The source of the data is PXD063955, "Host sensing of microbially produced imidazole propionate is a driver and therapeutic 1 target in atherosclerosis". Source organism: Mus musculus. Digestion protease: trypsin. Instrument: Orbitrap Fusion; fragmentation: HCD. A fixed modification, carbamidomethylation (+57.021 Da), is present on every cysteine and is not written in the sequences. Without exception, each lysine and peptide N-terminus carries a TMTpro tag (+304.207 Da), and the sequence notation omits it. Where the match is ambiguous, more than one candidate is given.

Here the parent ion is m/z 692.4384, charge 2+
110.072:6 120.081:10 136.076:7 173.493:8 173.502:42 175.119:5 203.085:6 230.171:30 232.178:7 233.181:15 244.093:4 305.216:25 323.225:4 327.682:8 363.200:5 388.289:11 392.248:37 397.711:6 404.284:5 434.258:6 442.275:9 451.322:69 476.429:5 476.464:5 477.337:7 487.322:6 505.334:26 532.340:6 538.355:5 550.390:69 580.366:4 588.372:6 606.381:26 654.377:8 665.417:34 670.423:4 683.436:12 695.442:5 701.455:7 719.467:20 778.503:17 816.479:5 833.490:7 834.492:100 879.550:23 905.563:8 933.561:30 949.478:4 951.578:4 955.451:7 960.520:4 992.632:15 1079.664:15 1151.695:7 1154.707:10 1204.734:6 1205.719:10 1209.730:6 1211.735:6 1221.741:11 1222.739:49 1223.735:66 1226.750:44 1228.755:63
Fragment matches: 451.322 (y1), 550.390 (y2), 665.417 (y3), 778.503 (y4), 879.550 (y5), 992.632 (y6), 392.248 (b1), 505.334 (b2), 606.381 (b3), 719.467 (b4), 834.492 (b5), 933.561 (b6), 487.322 (b2-H2O), 588.372 (b3-H2O), 701.455 (b4-H2O), 816.479 (b5-H2O), 477.337 (a2), 905.563 (a6), 683.436 (precursor-H2O++), 305.216 (intact tag)
Best candidate: SLTLDVK
Match probability: 99%
Not ruled out: none in contention
Modifications: only the fixed ones
Formula: C50[13C]14H112N10[15N]4O18
Mass error: -0.6 ppm
Bonds covered: 6 of 6
Source protein: Vascular cell adhesion protein 1 (Vcam1, P29533)
Location: 680-686
Observed mass: 1382.862 Da
Residues the ladder does not order: none